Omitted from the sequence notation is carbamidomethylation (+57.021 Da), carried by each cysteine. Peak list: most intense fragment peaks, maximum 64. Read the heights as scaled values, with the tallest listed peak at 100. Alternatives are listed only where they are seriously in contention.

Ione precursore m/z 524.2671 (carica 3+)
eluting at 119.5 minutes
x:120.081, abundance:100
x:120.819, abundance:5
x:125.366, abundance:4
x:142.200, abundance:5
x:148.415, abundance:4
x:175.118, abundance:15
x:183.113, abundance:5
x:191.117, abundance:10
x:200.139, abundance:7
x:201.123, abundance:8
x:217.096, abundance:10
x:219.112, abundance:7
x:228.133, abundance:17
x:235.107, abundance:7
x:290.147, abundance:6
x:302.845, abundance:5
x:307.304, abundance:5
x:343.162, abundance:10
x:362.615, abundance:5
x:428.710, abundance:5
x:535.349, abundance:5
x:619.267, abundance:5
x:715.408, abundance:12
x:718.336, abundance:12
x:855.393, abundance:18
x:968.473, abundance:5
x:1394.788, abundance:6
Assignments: 175.12 (y(1) +R), 290.15 (y(2) +D), 619.27 (y(5) +EAE), 718.34 (y(6) +V), 855.39 (y(7) +H), 968.47 (y(8) +I), 235.11 (a(2)), 200.14 (int. LN-28), 228.13 (int. LN), 343.16 (int. DLN), 120.08 (F immonium)
Putative IDs:
1. FDLNIIHVEAEDR [99%]
Theoretical neutral mass: 1569.7787 Da; Mass error: +0.5 ppm; Explained intensity: 67%; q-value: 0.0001; From protein: GMP synthase [glutamine-hydrolyzing] (guaA, B4EY59); Organism: Proteus mirabilis; Measured neutral mass: 1569.779 Da; Order not shown by the fragments: F1-I5, E9-E11

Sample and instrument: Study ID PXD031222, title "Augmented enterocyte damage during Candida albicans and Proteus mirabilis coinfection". The study covers Candida albicans and Proteus mirabilis HI4320. The digestion used trypsin. What were the spectra measured on? Q Exactive HF.